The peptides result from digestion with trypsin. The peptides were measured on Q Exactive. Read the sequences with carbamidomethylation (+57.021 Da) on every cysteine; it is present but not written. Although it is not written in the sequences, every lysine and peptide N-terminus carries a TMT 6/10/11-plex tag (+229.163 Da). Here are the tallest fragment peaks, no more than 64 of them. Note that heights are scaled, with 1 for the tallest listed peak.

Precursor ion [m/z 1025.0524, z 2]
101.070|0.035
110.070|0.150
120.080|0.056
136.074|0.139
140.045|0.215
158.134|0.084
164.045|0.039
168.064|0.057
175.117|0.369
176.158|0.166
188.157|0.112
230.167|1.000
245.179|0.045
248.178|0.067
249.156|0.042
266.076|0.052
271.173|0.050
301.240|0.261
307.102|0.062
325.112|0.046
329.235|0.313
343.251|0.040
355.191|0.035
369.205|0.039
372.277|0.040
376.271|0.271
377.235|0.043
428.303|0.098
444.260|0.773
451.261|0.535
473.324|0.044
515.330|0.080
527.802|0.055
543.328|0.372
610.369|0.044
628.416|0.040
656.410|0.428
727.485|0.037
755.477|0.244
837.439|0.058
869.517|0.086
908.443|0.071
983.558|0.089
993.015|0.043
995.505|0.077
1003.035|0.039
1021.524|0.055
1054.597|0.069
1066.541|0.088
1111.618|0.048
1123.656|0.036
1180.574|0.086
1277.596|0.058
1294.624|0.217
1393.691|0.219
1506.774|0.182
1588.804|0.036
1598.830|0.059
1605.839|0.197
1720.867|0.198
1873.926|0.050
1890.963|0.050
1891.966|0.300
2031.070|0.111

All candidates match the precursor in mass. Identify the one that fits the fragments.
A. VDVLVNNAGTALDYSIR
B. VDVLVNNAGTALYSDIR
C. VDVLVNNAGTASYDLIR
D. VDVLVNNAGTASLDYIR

Answer: D
The counts of b and y ions that match are 19 for A, 19 for B, 19 for C and 21 for D.

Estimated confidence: 99%
Fragment annotation: {"imm(Y)": 136.074, "y1": 175.117, "whole tag": 230.167, "y2-NH3": 271.173, "a1": 301.240, "b1": 329.235, "b2": 444.260, "y3": 451.261, "a3": 515.330, "b3": 543.328, "a4": 628.416, "b4": 656.410, "a5": 727.485, "b5": 755.477, "y7": 837.439, "b6": 869.517, "b7": 983.558, "y9": 995.505, "b8": 1054.597, "y10": 1066.541, "b9": 1111.618, "y11": 1180.574, "y12-NH3": 1277.596, "y12": 1294.624, "y13": 1393.691, "y14": 1506.774, "y15-NH3": 1588.804, "b14": 1598.830, "y15": 1605.839, "y16": 1720.867}